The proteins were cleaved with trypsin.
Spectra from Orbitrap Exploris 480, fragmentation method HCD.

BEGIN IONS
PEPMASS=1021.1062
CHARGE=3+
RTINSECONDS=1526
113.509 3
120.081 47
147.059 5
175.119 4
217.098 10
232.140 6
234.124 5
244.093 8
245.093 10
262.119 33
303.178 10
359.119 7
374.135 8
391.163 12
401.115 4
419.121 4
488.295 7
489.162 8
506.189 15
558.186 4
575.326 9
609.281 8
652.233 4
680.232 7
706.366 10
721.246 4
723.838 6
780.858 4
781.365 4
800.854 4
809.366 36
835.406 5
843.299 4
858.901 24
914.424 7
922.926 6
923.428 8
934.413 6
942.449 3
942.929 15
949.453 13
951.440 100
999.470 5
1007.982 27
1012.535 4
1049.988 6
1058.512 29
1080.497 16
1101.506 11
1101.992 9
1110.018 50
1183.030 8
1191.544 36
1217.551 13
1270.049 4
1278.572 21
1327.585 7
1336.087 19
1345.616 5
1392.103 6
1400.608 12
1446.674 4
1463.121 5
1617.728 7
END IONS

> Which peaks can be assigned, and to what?
175.119	y1
232.140	y2
303.178	y3
488.295	y5
575.326	y6
706.366	y7
835.406	y8
949.453	y9
1080.497	y10
1217.551	y11
609.281	y11 2+
1345.616	y12
1446.674	y13
723.838	y13 2+
780.858	y14 2+
1617.728	y15
809.366	y15 2+
858.901	y16 2+
922.926	y17 2+
951.440	y18 2+
1007.982	y19 2+
1058.512	y20 2+
1110.018	y21 2+
1191.544	y22 2+
1278.572	y23 2+
1336.087	y24 2+
1400.608	y25 2+
262.119	b2
391.163	b3
506.189	b4
680.232	b5
843.299	b6
1327.585	y12-H2O
800.854	y15-NH3 2+
914.424	y17-NH3 2+
942.449	y18-H2O 2+
942.929	y18-NH3 2+
999.470	y19-NH3 2+
1049.988	y20-NH3 2+
1101.506	y21-NH3 2+
1183.030	y22-NH3 2+
1270.049	y23-NH3 2+
1392.103	y25-NH3 2+
245.093	b2-NH3
374.135	b3-NH3
489.162	b4-NH3
234.124	a2
244.093	internal NE
359.119	internal NED
401.115	internal EDC[Propionamide]-H2O
419.121	internal EDC[Propionamide]
120.081	Imm-F
781.365	y14 2+ 13C
923.428	y17 2+ 13C

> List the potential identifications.
FNEDC[Propionamide]YCTIGQVGNTQHMNEMSGKAGR
Probability correct: 0.90

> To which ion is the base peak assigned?
At m/z 951.440 the ion is y18 2+, which denotes the last 18 residues (GQVGNTQHMNEMSGKAGR), charge 2+.